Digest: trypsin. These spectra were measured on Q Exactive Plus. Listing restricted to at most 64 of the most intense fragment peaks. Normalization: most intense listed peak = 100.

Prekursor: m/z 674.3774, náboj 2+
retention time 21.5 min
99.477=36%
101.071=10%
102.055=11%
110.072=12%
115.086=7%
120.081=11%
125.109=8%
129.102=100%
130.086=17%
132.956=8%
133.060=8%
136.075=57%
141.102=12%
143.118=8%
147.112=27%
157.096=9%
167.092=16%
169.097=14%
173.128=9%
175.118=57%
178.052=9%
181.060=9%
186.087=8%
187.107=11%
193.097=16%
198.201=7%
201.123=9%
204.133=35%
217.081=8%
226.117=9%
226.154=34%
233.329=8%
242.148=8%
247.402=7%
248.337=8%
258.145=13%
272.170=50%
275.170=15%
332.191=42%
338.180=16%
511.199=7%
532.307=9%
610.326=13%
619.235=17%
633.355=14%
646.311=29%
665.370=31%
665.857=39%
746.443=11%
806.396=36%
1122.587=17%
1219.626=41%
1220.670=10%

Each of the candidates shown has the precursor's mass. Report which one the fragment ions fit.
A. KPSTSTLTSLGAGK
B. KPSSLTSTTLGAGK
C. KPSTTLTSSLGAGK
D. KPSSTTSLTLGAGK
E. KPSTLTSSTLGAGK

A, i.e. KPSTSTLTSLGAGK.

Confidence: very strong, 99%
Annotation:
ion	m/z
y1+	147.112
y2+	204.133
y3+	275.170
y4+	332.191
y6+	532.307
y7+	633.355
y8+	746.443
y12+	1122.587
y13++	610.326
b2+	226.154
y1-H2O+	129.102
y1-NH3+	130.086
y2-NH3+	187.107
y3-NH3+	258.145
precursor-H2O++	665.370
precursor-NH3++	665.857
GAG internal	186.087
LGA internal	242.148